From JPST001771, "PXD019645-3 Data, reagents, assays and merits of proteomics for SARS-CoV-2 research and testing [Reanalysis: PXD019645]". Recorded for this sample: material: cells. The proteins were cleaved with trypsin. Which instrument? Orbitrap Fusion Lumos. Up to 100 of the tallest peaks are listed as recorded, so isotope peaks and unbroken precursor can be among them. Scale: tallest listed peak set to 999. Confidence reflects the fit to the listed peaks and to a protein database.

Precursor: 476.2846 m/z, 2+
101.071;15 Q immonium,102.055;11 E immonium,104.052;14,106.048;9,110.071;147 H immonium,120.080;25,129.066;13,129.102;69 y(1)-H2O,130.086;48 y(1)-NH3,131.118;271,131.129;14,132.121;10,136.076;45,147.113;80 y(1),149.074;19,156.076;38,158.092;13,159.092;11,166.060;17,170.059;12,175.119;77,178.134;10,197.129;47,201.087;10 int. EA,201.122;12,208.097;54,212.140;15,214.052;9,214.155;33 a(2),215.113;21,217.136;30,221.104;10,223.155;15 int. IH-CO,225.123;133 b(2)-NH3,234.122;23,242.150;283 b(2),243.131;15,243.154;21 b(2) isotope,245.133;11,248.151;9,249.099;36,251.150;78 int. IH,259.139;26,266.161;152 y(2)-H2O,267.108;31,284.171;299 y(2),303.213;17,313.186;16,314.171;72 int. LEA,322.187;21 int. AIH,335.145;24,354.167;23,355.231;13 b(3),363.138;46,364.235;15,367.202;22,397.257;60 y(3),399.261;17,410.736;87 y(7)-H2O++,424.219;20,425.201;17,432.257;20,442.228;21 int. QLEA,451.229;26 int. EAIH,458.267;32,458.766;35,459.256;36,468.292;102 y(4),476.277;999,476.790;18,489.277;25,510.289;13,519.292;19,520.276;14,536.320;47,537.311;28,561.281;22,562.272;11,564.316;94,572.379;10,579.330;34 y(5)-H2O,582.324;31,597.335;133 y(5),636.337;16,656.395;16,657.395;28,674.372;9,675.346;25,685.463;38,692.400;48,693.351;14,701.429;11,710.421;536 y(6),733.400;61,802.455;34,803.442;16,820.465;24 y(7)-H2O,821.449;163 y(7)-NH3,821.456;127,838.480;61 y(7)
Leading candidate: LQLEAIHK (99%)
Modified residues: none
Error: -0.3 ppm
Backbone bonds with an ion: 7 of 7
Order not shown by the fragments: none